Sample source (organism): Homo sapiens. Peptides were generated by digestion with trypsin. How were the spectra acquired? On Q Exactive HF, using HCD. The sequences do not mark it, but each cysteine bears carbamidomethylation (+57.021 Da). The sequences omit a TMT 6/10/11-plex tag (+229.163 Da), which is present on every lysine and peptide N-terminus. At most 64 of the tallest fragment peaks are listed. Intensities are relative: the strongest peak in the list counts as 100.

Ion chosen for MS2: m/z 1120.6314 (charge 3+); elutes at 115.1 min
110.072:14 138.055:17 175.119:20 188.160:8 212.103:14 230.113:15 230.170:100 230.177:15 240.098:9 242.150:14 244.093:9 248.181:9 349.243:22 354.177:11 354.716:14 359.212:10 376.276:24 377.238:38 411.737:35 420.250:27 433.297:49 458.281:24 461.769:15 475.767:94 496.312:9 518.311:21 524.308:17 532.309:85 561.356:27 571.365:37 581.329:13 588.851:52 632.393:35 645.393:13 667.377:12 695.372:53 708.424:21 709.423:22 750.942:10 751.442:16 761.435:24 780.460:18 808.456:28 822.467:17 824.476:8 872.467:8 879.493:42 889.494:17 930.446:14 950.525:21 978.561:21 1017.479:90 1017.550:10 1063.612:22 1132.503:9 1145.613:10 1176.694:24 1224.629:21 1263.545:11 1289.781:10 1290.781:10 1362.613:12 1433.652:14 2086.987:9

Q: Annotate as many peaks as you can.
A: 376.276 [y_1]; 433.297 [y_2]; 561.356 [y_3]; 632.393 [y_4]; 761.435 [y_5]; 889.494 [y_6]; 1017.550 [y_7]; 1145.613 [y_8]; 359.212 [b_1]; 458.281 [b_2]; 571.365 [b_3]; 708.424 [b_4]; 354.716 [b_4^2+]; 822.467 [b_5]; 411.737 [b_5^2+]; 950.525 [b_6]; 475.767 [b_6^2+]; 1063.612 [b_7]; 532.309 [b_7^2+]; 1176.694 [b_8]; 588.851 [b_8^2+]; 1289.781 [b_9]; 645.393 [b_9^2+]; 709.423 [b_10^2+]; 872.467 [y_6-17]; 750.942 [b_11-18^2+]; 978.561 [b_15-18^2+]; 212.103 [int QT-18]; 230.113 [int QT]; 242.150 [int QL]; 244.093 [int DQ]; 110.072 [imm. H]; 230.170 [intact tag]; 751.442 [b_11-18^2+ isotope]; 1290.781 [b_9 isotope]

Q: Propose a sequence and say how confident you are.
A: EVLHNQLLLQTQLVDQLQQQEAQGK
P(correct): 99%
Other contenders: none

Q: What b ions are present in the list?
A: b1, b2, b3, b4, b5, b6, b7, b8, b9 and b10.

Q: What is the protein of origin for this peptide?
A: Golgin subfamily A member 2 (GOLGA2, Q08379), residues 634 to 658.

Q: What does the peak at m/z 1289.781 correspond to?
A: m/z 1289.781 corresponds to b_9, i.e. the first 9 residues (EVLHNQLLL), charge 1+.